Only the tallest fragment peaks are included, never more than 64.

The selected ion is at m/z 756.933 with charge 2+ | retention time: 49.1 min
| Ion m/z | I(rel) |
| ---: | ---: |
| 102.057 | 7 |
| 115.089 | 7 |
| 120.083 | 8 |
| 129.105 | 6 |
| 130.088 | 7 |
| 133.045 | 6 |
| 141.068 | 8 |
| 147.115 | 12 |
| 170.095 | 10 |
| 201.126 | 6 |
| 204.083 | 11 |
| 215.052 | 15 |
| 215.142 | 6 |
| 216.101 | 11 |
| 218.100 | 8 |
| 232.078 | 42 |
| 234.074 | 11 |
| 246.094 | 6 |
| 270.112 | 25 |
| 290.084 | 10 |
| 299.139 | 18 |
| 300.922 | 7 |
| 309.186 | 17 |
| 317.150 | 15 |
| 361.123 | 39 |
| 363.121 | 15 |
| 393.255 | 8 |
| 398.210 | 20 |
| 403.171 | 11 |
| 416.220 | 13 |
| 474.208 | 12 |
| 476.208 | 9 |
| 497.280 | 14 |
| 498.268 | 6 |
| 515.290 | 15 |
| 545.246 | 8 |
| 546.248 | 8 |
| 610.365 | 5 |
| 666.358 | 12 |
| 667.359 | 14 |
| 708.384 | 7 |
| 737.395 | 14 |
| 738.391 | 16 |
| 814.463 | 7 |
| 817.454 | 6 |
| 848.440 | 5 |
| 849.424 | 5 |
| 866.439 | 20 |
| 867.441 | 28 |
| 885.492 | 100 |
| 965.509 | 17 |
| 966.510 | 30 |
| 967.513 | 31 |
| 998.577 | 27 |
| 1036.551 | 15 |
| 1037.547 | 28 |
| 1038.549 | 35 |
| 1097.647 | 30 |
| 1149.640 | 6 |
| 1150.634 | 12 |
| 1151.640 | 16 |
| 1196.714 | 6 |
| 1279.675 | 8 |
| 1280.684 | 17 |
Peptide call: TNTVVIPGSDAAVLR
Conf.: 90%
Monoisotopic mass: 1511.8308 Da | Protein's organism: Brochothrix thermosphacta | Measured neutral mass: 1511.851 Da
Fragment matches: 885.49 -> y9 | 998.58 -> y10 | 1097.65 -> y11 | 1196.71 -> y12 | 216.10 -> b2 | 317.15 -> b3 | 416.22 -> b4 | 515.29 -> b5 | 299.14 -> b3-H2O | 398.21 -> b4-H2O | 497.28 -> b5-H2O | 498.27 -> b5-NH3 | 610.37 -> b6-H2O | 966.51 -> b10-H2O | 1037.55 -> b11-H2O | 967.51 -> b10-H2O M+1 | 1038.55 -> b11-H2O M+1
Likely also present: AC(+57.02)ELAVEAGTDFVK, charge 2, m/z 755.38; its peaks: 147.12 -> y1 | 232.08 -> b2 | 361.12 -> b3 | 393.26 -> y3 | 474.21 -> b4 | 545.25 -> b5 | 666.36 -> y6 | 737.40 -> y7 | 866.44 -> y8 | 965.51 -> y9 | 1036.55 -> y10 | 1149.64 -> y11

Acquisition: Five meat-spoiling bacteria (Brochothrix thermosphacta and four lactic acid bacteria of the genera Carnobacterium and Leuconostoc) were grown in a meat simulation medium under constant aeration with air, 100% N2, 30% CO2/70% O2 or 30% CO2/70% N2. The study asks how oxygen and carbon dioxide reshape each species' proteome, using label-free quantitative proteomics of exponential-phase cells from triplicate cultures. Conditions of this sample: material: bacterial cells; medium: meat simulation medium; time: exponential growth phase. The peptides come from proteins digested with trypsin. Run on Q Exactive HF-X, fragmented with HCD.